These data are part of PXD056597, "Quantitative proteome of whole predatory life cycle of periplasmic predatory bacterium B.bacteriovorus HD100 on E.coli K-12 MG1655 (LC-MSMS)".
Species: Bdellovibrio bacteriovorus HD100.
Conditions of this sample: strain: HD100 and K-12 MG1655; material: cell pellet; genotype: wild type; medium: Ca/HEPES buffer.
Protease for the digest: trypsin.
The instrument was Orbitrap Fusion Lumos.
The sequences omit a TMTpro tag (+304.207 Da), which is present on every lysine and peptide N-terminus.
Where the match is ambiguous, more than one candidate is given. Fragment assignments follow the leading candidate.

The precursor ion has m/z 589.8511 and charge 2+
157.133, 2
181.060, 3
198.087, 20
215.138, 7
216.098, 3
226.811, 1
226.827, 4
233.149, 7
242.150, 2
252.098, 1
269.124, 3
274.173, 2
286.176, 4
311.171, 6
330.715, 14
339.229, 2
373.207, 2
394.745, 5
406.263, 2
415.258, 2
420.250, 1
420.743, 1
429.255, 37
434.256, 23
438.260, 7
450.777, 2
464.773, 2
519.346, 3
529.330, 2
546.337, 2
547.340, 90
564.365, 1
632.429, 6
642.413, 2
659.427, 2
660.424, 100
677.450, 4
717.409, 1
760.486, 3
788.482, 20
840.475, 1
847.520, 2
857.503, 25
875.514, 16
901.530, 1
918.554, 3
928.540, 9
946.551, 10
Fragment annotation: int. QS-H2O at 198.087; y2-H2O at 215.138; int. QS at 216.098; y2 at 233.149; int. LQ at 242.150; y3-H2O at 286.176; y4-H2O at 373.207; a1 at 406.263; b1 at 434.256; a2 at 519.346; b2-H2O at 529.330; b2 at 547.340; a3 at 632.429; b3-H2O at 642.413; b3 at 660.424; a4 at 760.486; b4 at 788.482; a5 at 847.520; b5-H2O at 857.503; b5 at 875.514; a6 at 918.554; b6-H2O at 928.540; b6 at 946.551
Possible peptides:
#1 ELLQSALT: 0.99
Modified residues: only the fixed ones
Protein's organism: Bdellovibrio bacteriovorus
Observed mass: 1177.688 Da
Order not shown by the fragments: L7-T8